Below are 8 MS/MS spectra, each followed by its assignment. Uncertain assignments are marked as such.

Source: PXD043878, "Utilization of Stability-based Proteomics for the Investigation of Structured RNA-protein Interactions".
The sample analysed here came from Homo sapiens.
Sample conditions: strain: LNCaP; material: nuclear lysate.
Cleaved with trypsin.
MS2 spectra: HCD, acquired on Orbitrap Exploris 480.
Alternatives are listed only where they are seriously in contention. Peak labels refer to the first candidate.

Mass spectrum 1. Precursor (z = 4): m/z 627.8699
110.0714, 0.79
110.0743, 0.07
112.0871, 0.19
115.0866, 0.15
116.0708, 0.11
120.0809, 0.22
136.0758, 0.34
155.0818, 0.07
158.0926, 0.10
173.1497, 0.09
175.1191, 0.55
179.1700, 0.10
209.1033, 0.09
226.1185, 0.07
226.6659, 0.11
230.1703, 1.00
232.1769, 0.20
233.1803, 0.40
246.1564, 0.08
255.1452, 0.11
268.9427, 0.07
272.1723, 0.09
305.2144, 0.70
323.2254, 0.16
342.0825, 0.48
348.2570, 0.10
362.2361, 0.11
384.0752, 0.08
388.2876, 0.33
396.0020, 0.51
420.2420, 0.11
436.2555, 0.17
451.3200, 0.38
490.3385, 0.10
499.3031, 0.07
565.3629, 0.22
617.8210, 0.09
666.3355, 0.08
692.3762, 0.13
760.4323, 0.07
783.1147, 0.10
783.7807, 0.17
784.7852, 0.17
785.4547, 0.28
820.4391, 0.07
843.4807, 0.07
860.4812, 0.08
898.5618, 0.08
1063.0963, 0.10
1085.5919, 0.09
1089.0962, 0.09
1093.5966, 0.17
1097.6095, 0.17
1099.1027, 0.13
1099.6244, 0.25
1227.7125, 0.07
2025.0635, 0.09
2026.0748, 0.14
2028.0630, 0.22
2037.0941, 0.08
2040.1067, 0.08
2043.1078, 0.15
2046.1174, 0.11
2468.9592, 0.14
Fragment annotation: 451.32: y1 +K(tmtpro) | 565.36: y2 +N | 436.26: b1 +(tmtpro)-M | 499.30: b3 2+ +K(tmtpro)E | 692.38: b6 2+ +EEQ | 305.21: cleaved tag
Call: (tmtpro)-MK(tmtpro)EEEQAGK(tmtpro)NK(tmtpro) (0.90)

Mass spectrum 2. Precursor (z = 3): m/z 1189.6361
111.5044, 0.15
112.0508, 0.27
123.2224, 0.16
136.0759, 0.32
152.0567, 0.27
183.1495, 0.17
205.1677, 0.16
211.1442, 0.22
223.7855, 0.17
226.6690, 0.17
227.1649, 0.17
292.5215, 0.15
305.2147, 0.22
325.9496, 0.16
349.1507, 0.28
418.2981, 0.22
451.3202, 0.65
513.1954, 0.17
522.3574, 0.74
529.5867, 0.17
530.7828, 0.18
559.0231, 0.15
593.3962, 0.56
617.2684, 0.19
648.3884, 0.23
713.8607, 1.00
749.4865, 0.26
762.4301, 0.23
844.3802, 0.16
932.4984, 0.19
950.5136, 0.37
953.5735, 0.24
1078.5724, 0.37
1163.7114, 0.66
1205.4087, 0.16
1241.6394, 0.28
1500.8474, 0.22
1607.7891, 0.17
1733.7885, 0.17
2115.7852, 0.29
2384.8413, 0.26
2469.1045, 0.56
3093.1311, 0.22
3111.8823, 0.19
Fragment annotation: 451.32: y1 +K(tmtpro) | 522.36: y2 +A | 593.40: y3 +A | 749.49: y5 +GV | 953.57: y7 +GF | 1163.71: y9 +PL | 418.30: b1 +(tmtpro)-I | 648.39: b3 +TE | 762.43: b4 +N | 950.51: b6 +TS | 1078.57: b7 +Q | 1241.64: b8 +Y | 932.50: b6-H2O | 183.15: internal-IP-CO | 211.14: internal-IP | 349.15: internal-YQG | 136.08: imm. Y | 305.21: cleaved tag
Call: (tmtpro)-ITENTSQYQGVVVYSMADIPLGFGVAAK(tmtpro) (0.90)

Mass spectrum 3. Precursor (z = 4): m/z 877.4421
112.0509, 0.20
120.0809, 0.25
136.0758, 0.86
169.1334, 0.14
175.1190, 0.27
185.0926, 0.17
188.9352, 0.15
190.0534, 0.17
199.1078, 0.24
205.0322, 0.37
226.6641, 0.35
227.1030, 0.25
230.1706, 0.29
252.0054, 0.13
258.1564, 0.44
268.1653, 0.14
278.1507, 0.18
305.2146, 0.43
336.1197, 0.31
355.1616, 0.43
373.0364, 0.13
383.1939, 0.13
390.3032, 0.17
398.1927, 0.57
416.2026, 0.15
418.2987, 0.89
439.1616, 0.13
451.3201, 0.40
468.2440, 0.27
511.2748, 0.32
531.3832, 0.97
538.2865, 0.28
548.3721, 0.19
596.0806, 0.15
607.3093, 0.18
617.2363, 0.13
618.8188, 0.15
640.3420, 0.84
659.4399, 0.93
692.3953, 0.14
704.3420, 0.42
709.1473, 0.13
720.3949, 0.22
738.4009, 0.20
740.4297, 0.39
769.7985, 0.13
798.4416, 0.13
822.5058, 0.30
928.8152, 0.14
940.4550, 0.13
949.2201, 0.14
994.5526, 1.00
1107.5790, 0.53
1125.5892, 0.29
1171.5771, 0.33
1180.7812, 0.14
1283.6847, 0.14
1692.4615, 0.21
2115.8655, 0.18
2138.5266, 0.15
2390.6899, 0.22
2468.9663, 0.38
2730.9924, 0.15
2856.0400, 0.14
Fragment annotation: 175.12: y1 +R | 704.34: y6 | 1171.58: y10 | 418.30: b1 +(tmtpro)-L | 531.38: b2 +L | 659.44: b3 +Q | 822.51: b4 +Y | 994.55: b6 +GD | 1125.59: b7 +M | 258.16: y2-CH4SO | 640.34: y6-CH4SO | 1107.58: b7-H2O | 390.30: a1 | 268.17: internal-PVA | 336.12: internal-YGD | 355.16: internal-PEQ | 383.19: internal-SPPT | 468.24: internal-LPEQ | 538.29: internal-PPTLE | 136.08: imm. Y | 305.21: cleaved tag
Call: (tmtpro)-LLQYGDMEEGASPPTLESLPEQLPVADM(ox)R (0.90)

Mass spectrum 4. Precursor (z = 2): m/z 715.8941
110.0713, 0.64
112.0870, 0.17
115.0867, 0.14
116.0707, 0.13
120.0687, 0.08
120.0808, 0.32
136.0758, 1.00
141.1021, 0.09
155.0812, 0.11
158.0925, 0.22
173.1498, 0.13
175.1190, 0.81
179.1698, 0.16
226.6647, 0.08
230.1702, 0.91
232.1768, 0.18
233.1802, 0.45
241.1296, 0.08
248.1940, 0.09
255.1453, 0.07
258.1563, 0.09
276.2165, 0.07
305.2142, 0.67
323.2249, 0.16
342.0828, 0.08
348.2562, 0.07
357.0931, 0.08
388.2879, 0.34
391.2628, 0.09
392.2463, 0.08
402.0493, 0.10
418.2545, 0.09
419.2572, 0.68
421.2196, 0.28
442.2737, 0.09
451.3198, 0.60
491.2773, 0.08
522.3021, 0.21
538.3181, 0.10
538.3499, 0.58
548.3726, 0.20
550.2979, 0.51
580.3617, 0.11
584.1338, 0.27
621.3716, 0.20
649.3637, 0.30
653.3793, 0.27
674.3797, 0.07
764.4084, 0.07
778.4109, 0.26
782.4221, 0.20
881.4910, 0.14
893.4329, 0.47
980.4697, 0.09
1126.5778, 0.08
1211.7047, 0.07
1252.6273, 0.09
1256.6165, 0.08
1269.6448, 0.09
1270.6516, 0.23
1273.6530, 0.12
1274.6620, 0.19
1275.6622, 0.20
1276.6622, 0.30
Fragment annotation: 451.32: y1 +K(tmtpro) | 538.35: y2 +S | 653.38: y3 +D | 782.42: y4 +E | 881.49: y5 +V | 419.26: b1 +(tmtpro)-N | 550.30: b2 +M | 649.36: b3 +V | 778.41: b4 +E | 893.43: b5 +D | 980.47: b6 +S | 764.41: y4-H2O | 391.26: a1 | 522.30: a2 | 621.37: a3 | 305.21: cleaved tag
Call: (tmtpro)-NMVEDSK(tmtpro) (0.99)

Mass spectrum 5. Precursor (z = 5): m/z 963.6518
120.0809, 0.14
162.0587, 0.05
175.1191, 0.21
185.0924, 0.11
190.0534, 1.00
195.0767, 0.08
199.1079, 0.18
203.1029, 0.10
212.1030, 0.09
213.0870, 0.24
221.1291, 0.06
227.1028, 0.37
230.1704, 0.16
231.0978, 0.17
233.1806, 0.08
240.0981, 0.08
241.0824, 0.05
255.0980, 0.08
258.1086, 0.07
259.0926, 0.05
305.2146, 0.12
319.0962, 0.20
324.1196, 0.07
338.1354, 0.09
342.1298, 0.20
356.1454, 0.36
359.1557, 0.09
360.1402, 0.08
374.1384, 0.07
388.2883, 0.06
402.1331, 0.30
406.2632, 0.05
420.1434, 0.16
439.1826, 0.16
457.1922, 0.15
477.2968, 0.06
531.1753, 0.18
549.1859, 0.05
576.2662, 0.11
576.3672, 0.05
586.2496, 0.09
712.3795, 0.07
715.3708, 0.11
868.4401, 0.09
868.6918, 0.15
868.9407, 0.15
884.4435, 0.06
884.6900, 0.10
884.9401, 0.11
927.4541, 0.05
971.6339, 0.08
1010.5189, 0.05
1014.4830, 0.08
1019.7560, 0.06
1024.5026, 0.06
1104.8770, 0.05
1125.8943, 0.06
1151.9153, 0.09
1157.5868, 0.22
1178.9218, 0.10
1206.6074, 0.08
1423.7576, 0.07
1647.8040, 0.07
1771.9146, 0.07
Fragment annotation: 175.12: y1 +R | 477.30: y5 2+ | 1178.92: y25 3+ | 190.05: b1 +(ac)-M(ox) | 319.10: b2 +E | 420.14: b3 +T | 549.19: b4 +E | 1423.76: y9-CH4SO | 255.10: b2-CH4SO | 356.15: b3-CH4SO | 402.13: b3-H2O | 531.18: b4-H2O | 162.06: a1 | 342.13: internal-ETE-H2O | 359.16: internal-TEQ | 360.14: internal-ETE | 457.19: internal-PEET | 120.08: imm. F | 305.21: cleaved tag
Call: (ac)-M(ox)ETEQPEETFPNTETNGEFGK(tmtpro)RPAEDM(ox)EEEQAFK(tmtpro)R (0.60)

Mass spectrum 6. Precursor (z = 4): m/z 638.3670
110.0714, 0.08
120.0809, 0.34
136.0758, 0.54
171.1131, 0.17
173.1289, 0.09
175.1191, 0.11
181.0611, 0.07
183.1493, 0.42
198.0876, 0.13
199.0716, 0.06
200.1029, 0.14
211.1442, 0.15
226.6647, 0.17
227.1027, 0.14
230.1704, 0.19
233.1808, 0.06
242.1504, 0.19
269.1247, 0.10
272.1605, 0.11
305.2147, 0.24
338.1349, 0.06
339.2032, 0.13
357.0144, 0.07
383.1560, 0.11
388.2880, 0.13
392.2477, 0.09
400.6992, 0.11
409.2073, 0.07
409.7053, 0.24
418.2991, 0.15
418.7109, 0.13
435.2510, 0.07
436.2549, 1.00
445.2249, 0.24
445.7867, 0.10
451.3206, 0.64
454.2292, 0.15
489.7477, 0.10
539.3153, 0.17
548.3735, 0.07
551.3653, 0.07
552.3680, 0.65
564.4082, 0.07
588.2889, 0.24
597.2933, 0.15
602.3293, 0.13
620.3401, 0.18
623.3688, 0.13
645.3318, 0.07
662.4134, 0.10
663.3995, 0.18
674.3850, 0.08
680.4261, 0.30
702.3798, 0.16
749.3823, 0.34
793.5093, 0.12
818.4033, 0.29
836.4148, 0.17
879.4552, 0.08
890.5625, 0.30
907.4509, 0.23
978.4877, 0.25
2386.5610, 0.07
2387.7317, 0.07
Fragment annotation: 451.32: y1 +K(tmtpro) | 552.37: y2 +T | 680.43: y3 +Q | 793.51: y4 +L | 890.56: y5 +P | 445.79: y5 2+ | 436.25: b1 +(tmtpro)-M | 620.34: b3 +PS | 749.38: b4 +E | 836.41: b5 +S | 907.45: b6 +A | 978.49: b7 +A | 662.41: y3-H2O | 663.40: y3-NH3 | 602.33: b3-H2O | 818.40: b5-H2O | 879.46: a6 | 171.11: internal-AV | 183.15: internal-LP-CO | 200.10: internal-AQ | 211.14: internal-LP | 242.15: internal-LQ | 272.16: internal-SLA | 339.20: internal-PLQ | 305.21: cleaved tag
Call: (tmtpro)-MPSESAAQSLAVALPLQTK(tmtpro) (0.99)

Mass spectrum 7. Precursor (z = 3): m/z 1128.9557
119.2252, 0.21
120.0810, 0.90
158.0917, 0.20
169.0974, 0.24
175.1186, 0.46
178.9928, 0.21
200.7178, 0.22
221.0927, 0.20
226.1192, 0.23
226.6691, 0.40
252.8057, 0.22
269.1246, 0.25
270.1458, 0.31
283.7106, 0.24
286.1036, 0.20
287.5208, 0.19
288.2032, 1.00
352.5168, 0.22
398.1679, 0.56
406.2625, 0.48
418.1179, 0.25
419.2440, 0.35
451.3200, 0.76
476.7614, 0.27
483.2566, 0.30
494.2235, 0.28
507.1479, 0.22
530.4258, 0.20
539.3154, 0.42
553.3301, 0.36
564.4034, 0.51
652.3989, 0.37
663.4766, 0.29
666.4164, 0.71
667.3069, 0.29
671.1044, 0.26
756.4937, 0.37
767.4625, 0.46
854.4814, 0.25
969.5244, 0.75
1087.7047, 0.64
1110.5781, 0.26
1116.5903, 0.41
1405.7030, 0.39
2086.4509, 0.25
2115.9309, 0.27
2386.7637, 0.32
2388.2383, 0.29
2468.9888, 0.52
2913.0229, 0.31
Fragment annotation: 451.32: y1 +K(tmtpro) | 564.40: y2 +L | 663.48: y3 +V | 1087.70: y7 | 406.26: b1 +(tmtpro)-T | 553.33: b2 +F | 666.42: b3 +I | 767.46: b4 +T | 969.52: b6 +SD | 1116.59: b7 +F | 1405.70: b10 +MTG | 269.12: internal-PGN | 270.15: internal-PAT | 398.17: internal-PGNE | 120.08: imm. F
Call: (tmtpro)-TFITSDFMTGIPATPGNEIPVEVVLK(tmtpro) (0.90)

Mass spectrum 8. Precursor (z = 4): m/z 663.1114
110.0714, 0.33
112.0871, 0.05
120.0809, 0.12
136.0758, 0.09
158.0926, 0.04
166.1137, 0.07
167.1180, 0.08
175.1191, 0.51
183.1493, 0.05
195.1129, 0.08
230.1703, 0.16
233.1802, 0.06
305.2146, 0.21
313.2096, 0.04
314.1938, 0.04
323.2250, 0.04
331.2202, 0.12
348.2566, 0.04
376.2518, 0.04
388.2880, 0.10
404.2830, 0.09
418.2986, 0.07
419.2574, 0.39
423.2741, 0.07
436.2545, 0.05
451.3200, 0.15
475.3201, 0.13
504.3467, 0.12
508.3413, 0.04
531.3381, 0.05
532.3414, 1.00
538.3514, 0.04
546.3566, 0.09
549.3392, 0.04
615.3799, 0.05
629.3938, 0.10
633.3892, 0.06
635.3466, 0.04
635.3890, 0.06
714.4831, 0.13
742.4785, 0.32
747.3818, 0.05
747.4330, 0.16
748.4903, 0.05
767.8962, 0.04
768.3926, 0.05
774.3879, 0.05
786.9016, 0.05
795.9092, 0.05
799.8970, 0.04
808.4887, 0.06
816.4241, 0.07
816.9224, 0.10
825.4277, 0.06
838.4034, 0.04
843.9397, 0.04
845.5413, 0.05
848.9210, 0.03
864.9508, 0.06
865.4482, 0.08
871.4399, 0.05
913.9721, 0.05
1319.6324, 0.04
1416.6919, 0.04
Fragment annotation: 175.12: y1 +R | 331.22: y2 +R | 166.11: y2 2+ | 419.26: b1 +(tmtpro)-N | 532.34: b2 +L | 629.39: b3 +P | 742.48: b4 +L | 158.09: y1-NH3 | 313.21: y2-H2O | 314.19: y2-NH3 | 799.90: y14-H2O 2+ | 848.92: y15-NH3 2+ | 504.35: a2 | 714.48: a4 | 167.12: internal-PP-CO | 195.11: internal-PP | 112.09: imm. R-NH3 | 136.08: imm. Y | 305.21: cleaved tag
Call: (tmtpro)-NLPLPPPPPPRGGDLM(ox)AYDRR (0.90)